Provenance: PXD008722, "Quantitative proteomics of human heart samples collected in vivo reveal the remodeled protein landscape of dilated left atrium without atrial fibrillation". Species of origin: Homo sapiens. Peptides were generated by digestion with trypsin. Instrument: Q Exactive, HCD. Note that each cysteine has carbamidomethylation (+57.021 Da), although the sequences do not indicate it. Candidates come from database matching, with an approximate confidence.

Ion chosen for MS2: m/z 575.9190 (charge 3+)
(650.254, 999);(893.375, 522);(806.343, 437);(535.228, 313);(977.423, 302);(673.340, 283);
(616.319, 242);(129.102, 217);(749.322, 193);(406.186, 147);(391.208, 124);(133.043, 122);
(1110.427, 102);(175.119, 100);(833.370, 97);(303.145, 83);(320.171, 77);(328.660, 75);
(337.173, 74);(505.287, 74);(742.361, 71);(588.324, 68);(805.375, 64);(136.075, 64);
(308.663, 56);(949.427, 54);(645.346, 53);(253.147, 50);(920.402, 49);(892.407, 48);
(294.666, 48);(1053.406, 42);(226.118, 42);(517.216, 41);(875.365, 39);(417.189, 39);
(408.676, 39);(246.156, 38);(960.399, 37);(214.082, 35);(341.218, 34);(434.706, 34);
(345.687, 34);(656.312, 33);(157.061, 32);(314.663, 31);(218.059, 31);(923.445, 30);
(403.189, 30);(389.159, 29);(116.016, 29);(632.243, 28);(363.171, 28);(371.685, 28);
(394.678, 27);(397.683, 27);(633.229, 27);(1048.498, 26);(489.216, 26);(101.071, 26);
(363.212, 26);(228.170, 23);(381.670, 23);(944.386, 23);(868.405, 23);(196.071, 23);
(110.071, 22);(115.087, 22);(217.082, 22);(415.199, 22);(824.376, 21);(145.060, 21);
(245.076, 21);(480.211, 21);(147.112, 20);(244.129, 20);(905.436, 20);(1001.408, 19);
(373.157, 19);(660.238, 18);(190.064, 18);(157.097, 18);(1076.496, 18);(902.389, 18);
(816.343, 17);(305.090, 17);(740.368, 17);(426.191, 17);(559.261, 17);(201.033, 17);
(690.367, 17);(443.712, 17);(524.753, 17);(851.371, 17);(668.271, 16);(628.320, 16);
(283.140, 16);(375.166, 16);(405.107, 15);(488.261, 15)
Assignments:
175.119  y_1 +R
246.156  y_2 +A
406.186  y_3 +C
535.228  y_4 +E
650.254  y_5 +D
749.322  y_6 +V
375.166  y_6 2+
806.343  y_7 +G
893.375  y_8 +S
1053.406  y_9 +C
1110.427  y_10 +G
668.271  y_12 2+ +PQ
320.171  b_2 +YR
391.208  b_3 +A
488.261  b_4 +P
616.319  b_5 +Q
308.663  b_5 2+
673.340  b_6 +G
337.173  b_6 2+
833.370  b_7 +C
417.189  b_7 2+
920.402  b_8 +S
977.423  b_9 +G
489.216  b_9 2+
1076.496  b_10 +V
389.159  y_3-NH3
517.216  y_4-H2O
632.243  y_5-H2O
633.229  y_5-NH3
875.365  y_8-H2O
303.145  b_2-NH3
656.312  b_6-NH3
328.660  b_6-NH3 2+
816.343  b_7-NH3
408.676  b_7-NH3 2+
902.389  b_8-H2O
960.399  b_9-NH3
480.211  b_9-H2O 2+
363.212  a_3
588.324  a_5
645.346  a_6
805.375  a_7
892.407  a_8
949.427  a_9
1048.498  a_10
129.102  int(GV-CO)
145.060  int(SG)
157.097  int(GV)
190.064  int(GC-CO)
217.082  int(DE-CO)
218.059  int(GC)
226.118  int(PQ)
244.129  int(SGV)
245.076  int(DE)
283.140  int(PQG)
305.090  int(GCS)
405.107  int(DEC)
101.071  imm. Q
133.043  imm. C(cam)
136.075  imm. Y
Candidate sequences:
* YRAPQGCSGVDECAR - confident, 99%
PTMs: only the fixed ones | Chemical formula: C68H108N24O25S2 | Precursor mass error: -0.4 ppm | Intensity explained: 84% | Source protein: Pre-B-cell leukemia transcription factor-interacting protein 1 (PBXIP1, Q96AQ6) | Residues: 582-596 | Organism: Homo sapiens | Residues whose order the peaks leave open: Y1-R2